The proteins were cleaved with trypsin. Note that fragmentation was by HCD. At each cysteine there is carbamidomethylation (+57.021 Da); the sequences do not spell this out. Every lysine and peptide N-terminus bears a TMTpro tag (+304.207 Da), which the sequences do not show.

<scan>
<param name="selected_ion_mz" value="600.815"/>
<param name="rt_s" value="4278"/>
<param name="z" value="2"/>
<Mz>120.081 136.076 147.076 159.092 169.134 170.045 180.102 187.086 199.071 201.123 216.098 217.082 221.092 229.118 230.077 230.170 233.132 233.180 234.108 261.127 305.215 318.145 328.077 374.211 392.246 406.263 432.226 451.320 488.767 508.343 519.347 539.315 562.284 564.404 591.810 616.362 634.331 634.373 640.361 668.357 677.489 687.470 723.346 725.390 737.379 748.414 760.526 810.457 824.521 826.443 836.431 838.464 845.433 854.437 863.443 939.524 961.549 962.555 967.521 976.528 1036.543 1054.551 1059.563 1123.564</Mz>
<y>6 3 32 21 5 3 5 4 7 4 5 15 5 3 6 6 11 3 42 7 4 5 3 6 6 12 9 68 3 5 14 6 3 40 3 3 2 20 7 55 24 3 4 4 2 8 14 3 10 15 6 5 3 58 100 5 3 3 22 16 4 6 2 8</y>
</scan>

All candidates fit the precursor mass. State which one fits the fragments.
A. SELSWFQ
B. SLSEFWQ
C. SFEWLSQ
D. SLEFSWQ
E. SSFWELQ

Pick C, SFEWLSQ. Matched ions (b and y): 4 for A, 3 for B, 8 for C, 4 for D and 3 for E.

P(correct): 0.99
Fragment matches: 854.437: b4, 668.357: b3, 234.108: y2, 147.076: y1, 967.521: b5, 159.092: W immonium, 217.082: y2-NH3, 826.443: a4, 640.361: a3, 539.315: b2, 1054.551: b6, 392.246: b1, 120.081: F immonium, 836.431: b4-H2O, 939.524: a5, 216.098: y2-H2O, 1036.543: b6-H2O, 305.215: whole tag, 591.810: parent-H2O^2